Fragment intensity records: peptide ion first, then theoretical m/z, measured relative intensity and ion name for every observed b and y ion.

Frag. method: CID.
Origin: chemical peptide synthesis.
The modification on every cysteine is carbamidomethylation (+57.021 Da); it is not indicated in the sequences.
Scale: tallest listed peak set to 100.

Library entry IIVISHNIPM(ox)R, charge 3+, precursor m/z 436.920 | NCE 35
-----
227.175 / 11 [b(2)],
326.244 / 2 [b(3)],
419.207 / 5 [y(3)],
445.777 / 1 [b(8)(2+)],
492.258 / 7 [y(8)(2+)],
541.792 / 100 [y(9)(2+)],
598.334 / 3 [y(10)(2+)],
646.334 / 1 [y(5)]
-----

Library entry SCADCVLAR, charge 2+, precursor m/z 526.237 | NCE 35
-----
175.119 / 5 [y(1)],
246.156 / 17 [y(2)],
248.070 / 26 [b(2)],
319.107 / 9 [b(3)],
359.240 / 17 [y(3)],
434.134 / 8 [b(4)],
458.309 / 9 [y(4)],
482.721 / 12 [y(8)(2+)],
594.165 / 3 [b(5)],
618.339 / 18 [y(5)],
693.233 / 7 [b(6)],
733.366 / 41 [y(6)],
804.403 / 100 [y(7)],
806.317 / 14 [b(7)],
877.354 / 6 [b(8)]
-----

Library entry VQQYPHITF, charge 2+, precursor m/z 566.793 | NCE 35
-----
166.086 / 5 [y(1)],
228.134 / 44 [b(2)],
267.134 / 14 [y(2)],
356.193 / 25 [b(3)],
377.188 / 2 [b(6)(2+)],
380.218 / 3 [y(3)],
433.730 / 6 [b(7)(2+)],
453.229 / 5 [y(7)(2+)],
484.253 / 54 [b(8)(2+)],
517.277 / 32 [y(4)],
519.256 / 27 [b(4)],
614.330 / 55 [y(5)],
616.309 / 3 [b(5)],
753.368 / 4 [b(6)],
777.393 / 47 [y(6)],
866.452 / 18 [b(7)],
905.452 / 100 [y(7)],
967.500 / 11 [b(8)],
1033.510 / 1 [y(8)]
-----